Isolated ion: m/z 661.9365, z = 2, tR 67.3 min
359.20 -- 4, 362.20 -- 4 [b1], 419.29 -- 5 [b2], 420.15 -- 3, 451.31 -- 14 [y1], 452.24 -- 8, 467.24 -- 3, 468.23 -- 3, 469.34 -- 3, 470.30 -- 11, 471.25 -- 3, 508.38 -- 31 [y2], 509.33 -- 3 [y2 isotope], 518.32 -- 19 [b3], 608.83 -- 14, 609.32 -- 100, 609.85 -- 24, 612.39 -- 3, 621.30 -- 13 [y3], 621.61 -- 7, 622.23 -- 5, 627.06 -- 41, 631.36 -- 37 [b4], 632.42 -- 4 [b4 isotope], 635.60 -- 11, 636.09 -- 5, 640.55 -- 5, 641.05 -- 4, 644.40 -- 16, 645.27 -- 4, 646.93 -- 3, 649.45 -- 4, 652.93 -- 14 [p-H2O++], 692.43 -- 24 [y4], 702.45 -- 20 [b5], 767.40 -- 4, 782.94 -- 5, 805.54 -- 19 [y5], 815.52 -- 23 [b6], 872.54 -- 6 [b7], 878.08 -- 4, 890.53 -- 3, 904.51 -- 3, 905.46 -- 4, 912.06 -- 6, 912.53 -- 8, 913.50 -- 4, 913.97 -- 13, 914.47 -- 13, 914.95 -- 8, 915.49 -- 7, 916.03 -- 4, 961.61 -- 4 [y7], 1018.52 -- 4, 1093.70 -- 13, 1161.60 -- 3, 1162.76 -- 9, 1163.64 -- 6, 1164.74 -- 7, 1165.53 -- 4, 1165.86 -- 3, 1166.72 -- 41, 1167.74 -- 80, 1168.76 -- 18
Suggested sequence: [TMTpro]-GGVIALGK[TMTpro] 99%
PTMs: a TMTpro tag on the N-terminus and a TMTpro tag on K8
Molecular formula: C48[13C]14H109N11[15N]4O15
Theoretical neutral mass: 1321.8579 Da
Share of listed intensity explained: 30%
Source protein: Glucose-1-phosphate adenylyltransferase (glgC, A0A291QLJ4)
Location: 393-400
Taxon: Streptomyces formicae

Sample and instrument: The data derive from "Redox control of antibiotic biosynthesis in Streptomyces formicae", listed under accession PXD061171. Derived from Streptomyces formicae. Conditions of this sample: material: whole-cell biomass; medium: SFM agar; time: 5 days growth. Proteolytic enzyme: trypsin. These are CID spectra acquired on Orbitrap Eclipse. Expect fragment mass errors of up to 0.5 m/z.